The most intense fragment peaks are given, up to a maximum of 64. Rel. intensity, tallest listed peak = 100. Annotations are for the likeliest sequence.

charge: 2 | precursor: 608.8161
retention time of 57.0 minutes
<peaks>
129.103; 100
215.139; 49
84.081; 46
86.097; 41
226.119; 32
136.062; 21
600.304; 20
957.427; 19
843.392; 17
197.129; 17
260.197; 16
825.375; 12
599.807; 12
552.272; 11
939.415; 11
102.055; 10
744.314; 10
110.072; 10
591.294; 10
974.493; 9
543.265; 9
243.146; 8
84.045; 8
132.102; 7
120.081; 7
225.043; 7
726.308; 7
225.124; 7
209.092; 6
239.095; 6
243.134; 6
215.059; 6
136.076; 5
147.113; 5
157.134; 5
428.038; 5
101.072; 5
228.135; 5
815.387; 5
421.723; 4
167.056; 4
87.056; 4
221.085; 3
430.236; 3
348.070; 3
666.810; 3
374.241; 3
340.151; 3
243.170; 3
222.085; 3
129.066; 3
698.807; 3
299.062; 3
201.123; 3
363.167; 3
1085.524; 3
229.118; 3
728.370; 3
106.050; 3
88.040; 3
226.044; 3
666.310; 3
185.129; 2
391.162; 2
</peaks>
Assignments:
E-H2O immonium	84.05
K-NH3 immonium	84.08
L/I immonium	86.10
N immonium	87.06
D immonium	88.04
a1	102.06
y1	132.10
internal-ID-CO	201.12
a2	215.14
b2-H2O	225.12
internal-ID	229.12
b2	243.13
internal-NK	243.15
y2-NH3	243.17
y2	260.20
b3-H2O	340.15
y3	374.24
y7-NH3++	421.72
y7++	430.24
b9++	543.27
p-H2O++	599.81
p-NH3++	600.30
b6-H2O	726.31
b6	744.31
a7	815.39
b7-H2O	825.38
b7	843.39
b8-H2O	939.42
b8	957.43
y8	974.49
b9	1085.52
Interpretation: EIDDRDVNKI, 99%
Modifications: none
Theoretical neutral mass: 1215.6095 Da
Precursor mass error: +6.7 ppm
Explained intensity: 54%
Backbone bonds with an ion: 6 of 9
Taxon: Homo sapiens
Precursor neutral mass: 1215.618 Da
Order not fixed by the main ion series: E1-I2, D4-D6

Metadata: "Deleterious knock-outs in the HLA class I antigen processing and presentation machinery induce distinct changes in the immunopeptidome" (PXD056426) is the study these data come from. The analysed material came from Homo sapiens. The sample: strain: HAP1; material: cultured cells; extract: HLA class I immunopeptides (W6/32 immunoprecipitation). Enzyme: none (no digestion step). Fragmentation was carried out by HCD, with Q Exactive HF as the instrument.